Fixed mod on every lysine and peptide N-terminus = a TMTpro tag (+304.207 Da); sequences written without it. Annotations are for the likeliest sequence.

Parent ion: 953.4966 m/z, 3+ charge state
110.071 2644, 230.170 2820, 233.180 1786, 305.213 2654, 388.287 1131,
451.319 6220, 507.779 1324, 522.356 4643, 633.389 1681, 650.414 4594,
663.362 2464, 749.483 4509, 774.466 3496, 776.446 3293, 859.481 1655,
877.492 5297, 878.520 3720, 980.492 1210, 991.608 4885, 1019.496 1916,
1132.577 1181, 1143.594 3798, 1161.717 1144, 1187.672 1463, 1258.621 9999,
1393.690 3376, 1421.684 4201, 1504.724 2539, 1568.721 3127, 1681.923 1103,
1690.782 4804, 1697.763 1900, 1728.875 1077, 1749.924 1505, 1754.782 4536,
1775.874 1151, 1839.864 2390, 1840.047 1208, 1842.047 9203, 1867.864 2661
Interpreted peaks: 1258.621 -> b9 | 451.319 -> y1 | 877.492 -> b6 | 991.608 -> y6 | 1690.782 -> b13-CH4SO | 522.356 -> y2 | 650.414 -> y3 | 1754.782 -> b13 | 749.483 -> y4 | 1421.684 -> b10 | 1143.594 -> b8 | 878.520 -> y5 | 1393.690 -> a10 | 776.446 -> b5 | 1568.721 -> b11 | 1867.864 -> b14 | 305.213 -> intact tag | 110.071 -> immonium H | 1504.724 -> b11-CH4SO | 663.362 -> b4 | 1839.864 -> a14 | 1697.763 -> b12 | 633.389 -> y3-NH3 | 859.481 -> b6-H2O | 507.779 -> b7++ | 1161.717 -> y8
Best hit: GATELTHEDYM[+15.9949]EGILEVQAK - very strong, 99%
Formula: C112[13C]14H202N26[15N]4O42S
Mass error: +0.5 ppm
Bond coverage: 16 of 19
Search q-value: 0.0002
Observed mass: 2857.468 Da

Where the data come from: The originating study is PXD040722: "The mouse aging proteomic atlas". Organism: Mus musculus. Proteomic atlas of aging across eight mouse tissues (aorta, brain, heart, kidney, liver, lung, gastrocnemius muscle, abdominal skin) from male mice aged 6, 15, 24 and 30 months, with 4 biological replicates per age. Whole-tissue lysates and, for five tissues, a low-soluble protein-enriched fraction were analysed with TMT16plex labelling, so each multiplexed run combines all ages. Conditions of this sample: strain: C57BL/6J; genotype: wild type; mixed in run: ages 6, 15, 24 and 30 months. The protein sample was treated with trypsin for digestion. Measured on Orbitrap Fusion Lumos.